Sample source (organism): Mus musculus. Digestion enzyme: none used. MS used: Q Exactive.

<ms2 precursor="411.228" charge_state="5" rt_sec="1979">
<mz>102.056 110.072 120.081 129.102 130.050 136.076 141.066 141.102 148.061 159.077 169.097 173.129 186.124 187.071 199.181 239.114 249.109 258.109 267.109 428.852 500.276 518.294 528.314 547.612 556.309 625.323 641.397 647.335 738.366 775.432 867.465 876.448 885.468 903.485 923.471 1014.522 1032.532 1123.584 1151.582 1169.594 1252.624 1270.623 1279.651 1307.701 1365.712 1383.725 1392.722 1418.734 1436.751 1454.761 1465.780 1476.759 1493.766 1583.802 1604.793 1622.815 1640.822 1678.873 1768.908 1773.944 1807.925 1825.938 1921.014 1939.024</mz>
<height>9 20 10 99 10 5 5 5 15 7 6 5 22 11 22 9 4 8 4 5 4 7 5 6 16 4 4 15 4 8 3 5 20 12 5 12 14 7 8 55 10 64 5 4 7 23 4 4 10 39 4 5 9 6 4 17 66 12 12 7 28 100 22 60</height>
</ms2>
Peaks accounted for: 148.061 y1 +E, 249.109 y2 +T, 518.294 y4 +RL, 647.335 y5 +E, 775.432 y6 +K, 903.485 y7 +Q, 1032.532 y8 +E, 1169.594 y9 +H, 1383.725 y11 +LT, 1454.761 y12 +A, 1583.802 y13 +E, 1640.822 y14 +G, 547.612 y14+++, 1768.908 y15 +K, 1825.938 y16 +G, 1939.024 y17 +L, 130.050 y1-H2O, 1014.522 y8-H2O, 1151.582 y9-H2O, 1252.624 y10-H2O, 1365.712 y11-H2O, 1436.751 y12-H2O, 1622.815 y14-H2O, 876.448 y15-NH3++, 1807.925 y16-H2O, 1921.014 y17-H2O, 199.181 a2, 159.077 int. GE-CO, 186.124 int. GK, 187.071 int. GE, 239.114 int. TH, 258.109 int. EQ, 267.109 int. HE, 102.056 imm E, 110.072 imm H
Top hit: ILGKGEALTHEQKERLTE
Estimated probability: 99%
Modified residues: none
Matched intensity: 67%
Neutral mass: 2051.104 Da
Order not shown by the fragments: L8-T9, R15-L16